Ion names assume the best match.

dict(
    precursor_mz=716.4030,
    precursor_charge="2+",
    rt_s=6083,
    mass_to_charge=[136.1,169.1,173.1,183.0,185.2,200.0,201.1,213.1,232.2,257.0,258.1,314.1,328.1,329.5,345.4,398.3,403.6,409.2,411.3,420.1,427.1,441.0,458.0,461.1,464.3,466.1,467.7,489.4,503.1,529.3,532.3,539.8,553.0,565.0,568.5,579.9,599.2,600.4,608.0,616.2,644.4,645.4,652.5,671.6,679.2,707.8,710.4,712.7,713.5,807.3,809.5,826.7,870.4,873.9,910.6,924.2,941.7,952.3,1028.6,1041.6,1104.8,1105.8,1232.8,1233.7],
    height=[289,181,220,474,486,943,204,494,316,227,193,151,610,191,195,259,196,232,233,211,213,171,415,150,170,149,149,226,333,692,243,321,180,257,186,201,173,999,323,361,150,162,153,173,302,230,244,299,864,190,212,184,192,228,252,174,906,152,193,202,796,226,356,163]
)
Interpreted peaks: 232.2: y2, 345.4: y3, 529.3: y5, 600.4: y6, 713.5: y7, 826.7: y8, 941.7: y9, 1104.8: y10, 553.0: y10++, 1232.8: y11, 200.0: b2, 328.1: b3, 809.5: y8-NH3, 183.0: b2-NH3, 136.1: imm(Y), 1105.8: y10 isotope, 1233.7: y11 isotope
Candidate: AQQYDLLAALLGR
How sure: firm, 99%
Lower-ranked matches: none found
PTMs: none
Precursor error: +2.3 ppm
Explained intensity: 44%
Bond coverage: 9 of 12
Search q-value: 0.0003
Measured neutral mass: 1430.791 Da

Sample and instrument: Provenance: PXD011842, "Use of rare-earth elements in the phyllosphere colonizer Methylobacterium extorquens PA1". Source species: Methylorubrum extorquens PA1. Recorded for this sample: strain: PA1; material: bacterial cells. Protein digestion was performed with trypsin. Spectra were recorded on Orbitrap Fusion using HCD fragmentation. MS2 resolution: low (0.5 m/z tolerance).